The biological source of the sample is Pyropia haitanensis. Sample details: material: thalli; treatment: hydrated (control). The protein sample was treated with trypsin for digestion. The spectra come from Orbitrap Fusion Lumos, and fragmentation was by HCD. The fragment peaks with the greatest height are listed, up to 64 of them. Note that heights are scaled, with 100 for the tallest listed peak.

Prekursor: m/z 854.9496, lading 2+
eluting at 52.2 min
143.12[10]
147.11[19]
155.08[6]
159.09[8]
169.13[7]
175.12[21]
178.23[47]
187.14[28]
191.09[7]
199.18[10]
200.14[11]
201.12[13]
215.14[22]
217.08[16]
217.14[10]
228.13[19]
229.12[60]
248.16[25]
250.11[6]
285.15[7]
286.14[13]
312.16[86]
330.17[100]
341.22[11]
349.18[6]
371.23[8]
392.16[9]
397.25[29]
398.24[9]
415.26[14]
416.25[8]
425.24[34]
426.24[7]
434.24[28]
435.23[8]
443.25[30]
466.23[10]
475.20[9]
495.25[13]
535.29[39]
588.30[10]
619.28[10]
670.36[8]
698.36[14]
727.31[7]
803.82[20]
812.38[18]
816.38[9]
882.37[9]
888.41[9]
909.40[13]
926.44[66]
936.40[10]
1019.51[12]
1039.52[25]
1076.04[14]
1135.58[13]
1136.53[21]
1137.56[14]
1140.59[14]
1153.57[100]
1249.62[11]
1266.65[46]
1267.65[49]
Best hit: LDTLININNYTWTK 0.99
Theoretical neutral mass: 1707.8832 Da; Share of listed intensity explained: 65%; Bonds covered: 10 of 13; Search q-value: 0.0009; Neutral mass: 1707.885 Da
Fragment matches: 147.11 -> y1 | 159.09 -> Imm-W | 187.14 -> int(TL-CO) | 200.14 -> int(IN-CO) | 201.12 -> a2 | 215.14 -> int(TL) | 228.13 -> int(IN) | 229.12 -> b2 | 248.16 -> y2 | 312.16 -> b3-H2O | 330.17 -> b3 | 341.22 -> int(LIN) | 392.16 -> int(NNY) | 415.26 -> a4 | 425.24 -> b4-H2O | 434.24 -> y3 | 443.25 -> b4 | 535.29 -> y4 | 926.44 -> y7 | 1039.52 -> y8 | 1136.53 -> y9-NH3 | 1153.57 -> y9 | 1249.62 -> y10-NH3 | 1266.65 -> y10 | 1267.65 -> y10 isotope